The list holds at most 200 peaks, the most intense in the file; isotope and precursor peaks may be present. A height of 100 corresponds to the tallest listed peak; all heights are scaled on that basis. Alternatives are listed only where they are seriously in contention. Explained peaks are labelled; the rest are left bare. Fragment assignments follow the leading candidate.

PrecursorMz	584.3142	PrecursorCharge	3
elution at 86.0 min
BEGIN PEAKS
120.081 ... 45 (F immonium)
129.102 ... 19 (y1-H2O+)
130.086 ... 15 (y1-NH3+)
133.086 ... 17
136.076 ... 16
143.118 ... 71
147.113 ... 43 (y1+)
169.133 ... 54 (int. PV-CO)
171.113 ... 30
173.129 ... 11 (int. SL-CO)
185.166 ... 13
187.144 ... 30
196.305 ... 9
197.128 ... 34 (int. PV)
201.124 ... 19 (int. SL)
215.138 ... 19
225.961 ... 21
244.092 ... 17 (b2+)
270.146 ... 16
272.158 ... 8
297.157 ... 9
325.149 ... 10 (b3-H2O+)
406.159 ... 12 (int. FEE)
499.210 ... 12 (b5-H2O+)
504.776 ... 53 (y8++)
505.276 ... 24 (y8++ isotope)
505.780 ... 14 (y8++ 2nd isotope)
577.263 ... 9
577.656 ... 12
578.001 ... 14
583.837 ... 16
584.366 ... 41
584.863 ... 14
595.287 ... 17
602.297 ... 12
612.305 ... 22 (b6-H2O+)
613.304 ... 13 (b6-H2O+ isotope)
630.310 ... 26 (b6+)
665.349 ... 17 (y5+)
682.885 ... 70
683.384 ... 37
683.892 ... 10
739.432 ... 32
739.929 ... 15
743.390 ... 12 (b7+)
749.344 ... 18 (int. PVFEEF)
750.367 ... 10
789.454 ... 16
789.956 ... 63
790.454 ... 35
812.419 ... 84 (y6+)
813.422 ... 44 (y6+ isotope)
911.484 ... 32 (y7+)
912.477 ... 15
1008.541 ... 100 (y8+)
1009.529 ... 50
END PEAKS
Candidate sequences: {"ENVSSLLPVFEEFLK": "99%"}
Theoretical neutral mass: 1749.9189 Da
Error: +1.1 ppm
Bond coverage: 7 of 14
Order taken from the database: E1-N2, V3-L6, E11-L14

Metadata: The sample originates from Scophthalmus maximus. Sample details: material: liver lipid droplets; time: 48 hours post-injection; treatment: PBS injection (control). The proteins had been digested by trypsin. The mass spectrometer used was Q Exactive HF, with HCD as the fragmentation method.